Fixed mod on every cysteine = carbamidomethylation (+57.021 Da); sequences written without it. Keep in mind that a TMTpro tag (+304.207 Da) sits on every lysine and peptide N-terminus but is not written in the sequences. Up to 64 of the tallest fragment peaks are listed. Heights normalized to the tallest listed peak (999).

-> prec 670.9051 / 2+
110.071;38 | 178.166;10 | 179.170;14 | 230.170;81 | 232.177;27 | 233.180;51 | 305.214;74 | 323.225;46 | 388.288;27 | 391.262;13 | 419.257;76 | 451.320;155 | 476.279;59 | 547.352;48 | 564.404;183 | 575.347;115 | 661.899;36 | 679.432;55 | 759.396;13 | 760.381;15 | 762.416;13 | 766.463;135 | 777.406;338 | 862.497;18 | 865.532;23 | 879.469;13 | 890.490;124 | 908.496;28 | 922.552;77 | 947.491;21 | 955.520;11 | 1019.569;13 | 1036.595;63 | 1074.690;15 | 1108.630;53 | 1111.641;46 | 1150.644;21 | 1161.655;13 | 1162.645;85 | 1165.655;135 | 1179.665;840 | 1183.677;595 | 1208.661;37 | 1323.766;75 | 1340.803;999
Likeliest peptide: NGVSDIK
Estimated confidence: 99%
Mods: only the fixed ones
Calculated mass: 1339.7957 Da
Precursor mass error: -0.0 ppm
Explained intensity: 52%
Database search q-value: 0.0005
Source protein: cAMP-dependent protein kinase catalytic subunit beta (Prkacb, P68182)
Residues: 287-293
Organism: Rattus norvegicus
Observed mass: 1339.796 Da
Residues whose order the peaks leave open: none
Matched peaks:
451.320  y1
564.404  y2
679.432  y3
766.463  y4
865.532  y5
922.552  y6
419.257  b1
476.279  b2
575.347  b3
777.406  b5
890.490  b6
759.396  b5-H2O
760.381  b5-NH3
391.262  a1
547.352  a3
862.497  a6
661.899  parent-H2O²⁺
1340.803  parent
305.214  cleaved tag

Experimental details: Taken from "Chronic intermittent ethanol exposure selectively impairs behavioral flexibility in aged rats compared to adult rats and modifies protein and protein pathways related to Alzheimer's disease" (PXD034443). Source organism: Rattus norvegicus. enzyme=trypsin. Acquisition instrument: Q Exactive HF.